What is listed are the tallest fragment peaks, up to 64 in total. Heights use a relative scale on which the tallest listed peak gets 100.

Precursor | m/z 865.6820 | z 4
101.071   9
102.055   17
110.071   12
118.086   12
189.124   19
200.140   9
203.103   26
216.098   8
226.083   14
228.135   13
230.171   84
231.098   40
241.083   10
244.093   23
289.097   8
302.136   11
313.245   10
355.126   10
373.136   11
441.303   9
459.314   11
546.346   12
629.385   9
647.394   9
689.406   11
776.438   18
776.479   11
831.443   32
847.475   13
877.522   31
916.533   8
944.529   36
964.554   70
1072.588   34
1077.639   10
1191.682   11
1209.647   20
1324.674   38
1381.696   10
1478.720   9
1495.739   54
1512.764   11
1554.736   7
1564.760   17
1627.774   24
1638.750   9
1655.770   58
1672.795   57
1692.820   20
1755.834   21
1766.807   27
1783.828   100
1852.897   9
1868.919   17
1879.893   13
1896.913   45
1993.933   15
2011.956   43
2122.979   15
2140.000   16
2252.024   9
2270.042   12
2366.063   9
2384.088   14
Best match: TEEISEVK(+229.16)MDAEFRHDSGYEVHHQK(+229.16), tentative, 60%
Assigned peaks: 101.071 immonium Q, 102.055 immonium E, 110.071 immonium H, 203.103 a2, 230.171 tag ion, 231.098 b2, 877.522 y5, 1868.919 y13

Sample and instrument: Taxon: Homo sapiens. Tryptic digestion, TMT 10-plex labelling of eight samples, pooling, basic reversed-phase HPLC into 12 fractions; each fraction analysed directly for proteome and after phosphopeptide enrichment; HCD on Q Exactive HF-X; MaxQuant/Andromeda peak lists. Sample details: strain: iPSC line with NKX2-1 GFP and SFTPC tdTomato reporters; material: iPSC-derived alveolar epithelial type 2 cells; genotype: doxycycline-inducible KRAS G12D in AAVS1; extract: whole proteome; tmt mix: doxycycline vs vehicle. Digestion of the proteins employed trypsin. Instrument used: Q Exactive HF-X. Peaks come from MaxQuant's processed lists, in which most multiply charged fragments are given as 1+.